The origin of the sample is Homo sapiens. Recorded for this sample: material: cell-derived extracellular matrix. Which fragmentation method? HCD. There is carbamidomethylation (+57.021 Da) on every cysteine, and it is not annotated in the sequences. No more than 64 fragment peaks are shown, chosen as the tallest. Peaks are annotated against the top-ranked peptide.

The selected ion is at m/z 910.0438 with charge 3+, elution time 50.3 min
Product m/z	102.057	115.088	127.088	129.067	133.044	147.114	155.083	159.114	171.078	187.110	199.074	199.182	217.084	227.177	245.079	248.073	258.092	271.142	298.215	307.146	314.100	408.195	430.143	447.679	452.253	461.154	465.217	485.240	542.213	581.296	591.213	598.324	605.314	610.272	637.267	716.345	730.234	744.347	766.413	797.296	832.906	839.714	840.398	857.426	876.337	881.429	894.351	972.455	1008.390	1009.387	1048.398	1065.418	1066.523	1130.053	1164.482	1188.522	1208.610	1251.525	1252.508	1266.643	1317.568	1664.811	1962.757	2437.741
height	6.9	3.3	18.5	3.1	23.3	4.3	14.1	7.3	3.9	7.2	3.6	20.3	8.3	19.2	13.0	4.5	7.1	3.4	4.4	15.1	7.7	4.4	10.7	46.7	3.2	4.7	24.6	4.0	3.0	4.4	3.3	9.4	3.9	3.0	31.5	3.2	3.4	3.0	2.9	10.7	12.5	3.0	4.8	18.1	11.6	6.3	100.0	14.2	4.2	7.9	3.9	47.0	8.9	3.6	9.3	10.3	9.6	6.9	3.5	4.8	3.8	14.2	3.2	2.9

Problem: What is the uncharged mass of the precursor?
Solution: 2727.110 Da, calculated as (m/z − 1.00728) × 3.

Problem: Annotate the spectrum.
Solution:
  102.057 imm E
  129.067 AG internal
  133.044 imm C(cam)
  147.114 y1
  159.114 SV-CO internal
  187.110 SV internal
  199.074 DT-H2O internal
  199.182 a2
  217.084 DT internal
  227.177 b2
  245.079 DE internal
  248.073 CS internal
  258.092 PC internal
  271.142 VGN internal
  298.215 b3
  307.146 y2
  408.195 y3
  430.143 PCGN(+0.98) internal
  447.679 y8++
  452.253 b5-NH3
  461.154 DTDE internal
  465.217 y4
  581.296 b6-NH3
  598.324 b6
  637.267 y6
  797.296 y7
  840.398 b8-NH3
  857.426 b8
  876.337 y8-H2O
  894.351 y8
  972.455 b9
  1008.390 y9
  1048.398 y10-NH3
  1065.418 y10
  1164.482 y11
  1188.522 b11
  1251.525 y12
  1317.568 b12

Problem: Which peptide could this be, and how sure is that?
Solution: ILAGNECVDTDECSVGNPCGN(+0.98)GTCK, probability 0.99

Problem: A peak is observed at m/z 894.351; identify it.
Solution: The annotation at m/z 894.351 is y8, which stands for the last 8 residues (PCGNGTCK), charge 1+.

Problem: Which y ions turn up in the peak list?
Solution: y1, y2, y3, y4, y6, y7, y8, y9, y10, y11 and y12.

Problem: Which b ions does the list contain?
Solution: b2, b3, b6, b8, b9, b11 and b12.